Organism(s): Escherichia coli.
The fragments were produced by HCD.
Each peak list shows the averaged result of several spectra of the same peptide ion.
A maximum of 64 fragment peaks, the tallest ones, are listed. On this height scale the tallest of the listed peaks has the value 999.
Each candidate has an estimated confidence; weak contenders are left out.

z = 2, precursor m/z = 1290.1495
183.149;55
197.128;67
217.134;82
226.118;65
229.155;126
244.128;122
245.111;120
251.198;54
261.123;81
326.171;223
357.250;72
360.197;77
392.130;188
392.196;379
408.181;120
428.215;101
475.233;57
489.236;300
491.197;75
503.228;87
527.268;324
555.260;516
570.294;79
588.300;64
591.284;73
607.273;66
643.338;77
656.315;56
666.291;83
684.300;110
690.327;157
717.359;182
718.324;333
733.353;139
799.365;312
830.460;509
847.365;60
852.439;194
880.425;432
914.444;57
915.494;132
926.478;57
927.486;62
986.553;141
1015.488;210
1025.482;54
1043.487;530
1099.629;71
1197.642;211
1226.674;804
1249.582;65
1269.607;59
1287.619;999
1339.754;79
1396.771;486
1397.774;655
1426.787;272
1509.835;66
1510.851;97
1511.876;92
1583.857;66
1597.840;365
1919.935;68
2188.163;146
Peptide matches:
1) NAKMEMVYCLPAELGVPTTSSPLK (0.90)
Modified residues: none | Molecular formula: C113H187N27O35S3 | Matched intensity: 18% | Protein match: Arginine repressor (argR, P0A6D0) | Position in protein: 60-83 | Taxon: Escherichia coli | Order taken from the database: N1-C9, P11-E13, G15-V16, P17-S21, P22-K24
Identified fragments:
* 357.250 = y3
* 830.460 = y8
* 986.553 = y10
* 1099.629 = y11
* 1396.771 = y14
* 1509.835 = y15
* 1397.774 = y14 M+1
* 1510.851 = y15 M+1
* 1511.876 = y15 M+2